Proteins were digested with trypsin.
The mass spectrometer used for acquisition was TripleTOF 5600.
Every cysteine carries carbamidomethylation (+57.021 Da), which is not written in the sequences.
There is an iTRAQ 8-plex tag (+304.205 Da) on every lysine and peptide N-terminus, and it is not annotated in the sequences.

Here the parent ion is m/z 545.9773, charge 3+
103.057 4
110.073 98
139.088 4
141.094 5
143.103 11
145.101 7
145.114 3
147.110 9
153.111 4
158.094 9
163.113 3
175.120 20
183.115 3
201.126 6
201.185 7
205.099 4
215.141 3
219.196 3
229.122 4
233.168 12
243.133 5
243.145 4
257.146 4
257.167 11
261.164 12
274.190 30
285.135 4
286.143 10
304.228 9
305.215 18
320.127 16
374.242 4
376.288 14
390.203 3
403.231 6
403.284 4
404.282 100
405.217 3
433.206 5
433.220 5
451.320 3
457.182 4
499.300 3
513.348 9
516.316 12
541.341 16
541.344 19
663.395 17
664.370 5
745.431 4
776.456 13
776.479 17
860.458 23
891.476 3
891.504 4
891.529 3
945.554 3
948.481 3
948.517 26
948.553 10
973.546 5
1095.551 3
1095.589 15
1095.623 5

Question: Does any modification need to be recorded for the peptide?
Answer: None.

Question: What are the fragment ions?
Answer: 175.12 = y1; 274.19 = y2; 403.23 = y3; 516.32 = y4; 663.40 = y5; 776.46 = y6; 891.50 = y7; 948.52 = y8; 1095.59 = y9; 404.28 = b1; 541.34 = b2; 745.43 = b4; 860.46 = b5; 973.55 = b6; 158.09 = y1-17; 376.29 = a1; 513.35 = a2; 945.55 = a6; 205.10 = internal FG; 215.14 = internal LE-28; 243.13 = internal LE; 285.14 = internal HF; 286.14 = internal GDL; 320.13 = internal FGD; 374.24 = internal LFL; 390.20 = internal FLE; 457.18 = internal HFGD; 110.07 = imm(H); 305.22 = intact tag

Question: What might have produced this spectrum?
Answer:
* VHFGDLFLEVR - 99%

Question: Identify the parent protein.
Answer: persulfide dioxygenase (Ahy_A07g037014, A0A445CHM7), residues 156 to 166 (shared; other genes: 1).

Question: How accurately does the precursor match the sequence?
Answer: Calculated m/z: 545.9769; error: +0.8 ppm.